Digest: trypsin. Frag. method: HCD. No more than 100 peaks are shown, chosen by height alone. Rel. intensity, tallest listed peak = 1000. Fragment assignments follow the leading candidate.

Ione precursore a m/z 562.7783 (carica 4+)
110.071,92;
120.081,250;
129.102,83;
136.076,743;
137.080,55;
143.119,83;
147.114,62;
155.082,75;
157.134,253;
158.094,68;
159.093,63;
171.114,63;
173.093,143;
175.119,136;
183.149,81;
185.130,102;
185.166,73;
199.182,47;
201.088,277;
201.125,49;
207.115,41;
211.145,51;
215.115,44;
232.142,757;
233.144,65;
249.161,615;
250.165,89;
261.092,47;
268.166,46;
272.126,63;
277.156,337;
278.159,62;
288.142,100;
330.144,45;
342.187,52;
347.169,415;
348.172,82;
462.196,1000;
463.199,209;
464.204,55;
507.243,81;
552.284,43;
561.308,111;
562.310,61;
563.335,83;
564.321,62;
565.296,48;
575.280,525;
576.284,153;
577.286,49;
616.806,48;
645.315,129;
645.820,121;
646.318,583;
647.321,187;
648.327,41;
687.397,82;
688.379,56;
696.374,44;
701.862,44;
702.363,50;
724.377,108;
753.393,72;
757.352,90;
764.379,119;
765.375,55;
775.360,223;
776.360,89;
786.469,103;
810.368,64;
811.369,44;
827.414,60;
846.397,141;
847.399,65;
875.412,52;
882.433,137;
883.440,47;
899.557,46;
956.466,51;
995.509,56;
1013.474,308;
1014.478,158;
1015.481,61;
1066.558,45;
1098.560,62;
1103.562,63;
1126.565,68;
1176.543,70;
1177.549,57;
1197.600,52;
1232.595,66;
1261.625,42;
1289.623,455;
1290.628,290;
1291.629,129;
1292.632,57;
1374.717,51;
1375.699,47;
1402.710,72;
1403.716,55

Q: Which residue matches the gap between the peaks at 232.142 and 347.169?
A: The separation is 115.027, consistent with aspartate (D) at residue mass 115.027.

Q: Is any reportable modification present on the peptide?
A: None to report.

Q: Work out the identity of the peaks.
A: {"175.12": "y1", "232.14": "y2", "347.17": "y3", "462.20": "y4", "575.28": "y5", "288.14": "y5^2", "646.32": "y6", "775.36": "y7", "846.40": "y8", "277.16": "b2", "764.38": "b6", "1103.56": "b9", "552.28": "b9^2", "1232.60": "b10", "616.81": "b10^2", "1289.62": "b11", "645.32": "b11^2", "1402.71": "b12", "701.86": "b12^2", "158.09": "y1-NH3", "215.12": "y2-NH3", "330.14": "y3-NH3", "757.35": "y7-H2O", "249.16": "a2", "1261.63": "a11", "1374.72": "a12", "143.12": "internal GL-CO", "157.13": "internal LA-CO", "171.11": "internal GL", "173.09": "internal EA-CO", "183.15": "internal PL-CO", "185.13": "internal LA", "201.09": "internal EA", "211.15": "internal PL", "261.09": "internal ME", "272.13": "internal AEA", "136.08": "Imm-Y", "137.08": "Imm-Y+i", "233.14": "y2+i", "250.17": "a2+i", "278.16": "b2+i", "348.17": "y3+i", "463.20": "y4+i", "464.20": "y4+2i", "576.28": "y5+i", "577.29": "y5+2i", "645.82": "b11^2+i", "647.32": "y6+i", "648.33": "y6+2i", "702.36": "b12^2+i", "776.36": "y7+i", "847.40": "y8+i", "1290.63": "b11+i", "1291.63": "b11+2i", "1292.63": "b11+3i", "1403.72": "b12+i"}

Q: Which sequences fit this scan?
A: LYMEARPLEEGLAEAIDDGR
Probability correct: 0.99

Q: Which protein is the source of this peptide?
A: Tr-type G domain-containing protein (CFC21_074678, A0A9R1HP51), residues 587 to 606; the same sequence is also encoded elsewhere (other genes: 10).